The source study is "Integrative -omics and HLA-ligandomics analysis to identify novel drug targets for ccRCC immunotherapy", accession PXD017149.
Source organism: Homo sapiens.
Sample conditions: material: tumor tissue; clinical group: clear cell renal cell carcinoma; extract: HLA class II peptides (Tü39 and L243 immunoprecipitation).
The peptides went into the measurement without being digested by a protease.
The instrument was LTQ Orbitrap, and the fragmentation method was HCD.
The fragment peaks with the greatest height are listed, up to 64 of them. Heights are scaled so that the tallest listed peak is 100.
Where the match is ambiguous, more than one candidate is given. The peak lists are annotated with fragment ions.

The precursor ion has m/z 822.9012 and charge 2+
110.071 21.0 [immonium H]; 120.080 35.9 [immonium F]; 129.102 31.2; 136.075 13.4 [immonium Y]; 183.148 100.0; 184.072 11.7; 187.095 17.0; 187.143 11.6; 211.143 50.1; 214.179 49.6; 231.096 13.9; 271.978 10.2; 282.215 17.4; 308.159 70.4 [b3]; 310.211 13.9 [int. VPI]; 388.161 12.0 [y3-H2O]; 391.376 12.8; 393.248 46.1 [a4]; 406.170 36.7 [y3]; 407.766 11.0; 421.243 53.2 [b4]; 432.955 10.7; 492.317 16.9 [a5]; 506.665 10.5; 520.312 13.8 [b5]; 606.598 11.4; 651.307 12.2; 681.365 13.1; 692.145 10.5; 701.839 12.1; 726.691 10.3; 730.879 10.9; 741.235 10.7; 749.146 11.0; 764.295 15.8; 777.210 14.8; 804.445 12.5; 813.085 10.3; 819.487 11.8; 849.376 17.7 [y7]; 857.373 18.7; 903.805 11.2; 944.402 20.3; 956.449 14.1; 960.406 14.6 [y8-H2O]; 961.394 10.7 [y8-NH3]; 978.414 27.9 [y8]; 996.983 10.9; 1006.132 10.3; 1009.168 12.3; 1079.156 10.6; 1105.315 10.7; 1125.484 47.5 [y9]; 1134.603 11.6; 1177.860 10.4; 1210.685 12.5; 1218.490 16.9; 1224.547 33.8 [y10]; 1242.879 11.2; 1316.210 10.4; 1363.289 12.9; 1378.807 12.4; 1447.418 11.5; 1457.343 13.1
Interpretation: (pyro)-QVPIVFENTDLHSY (prob. 0.90)
Chemical formula: C76H109N17O24; Theoretical neutral mass: 1643.7831 Da; Mass error: +2.9 ppm; Matched intensity: 39%; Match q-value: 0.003; Observed mass: 1643.788 Da; Order not fixed by the main ion series: Q1-P3, N8-L11, H12-Y14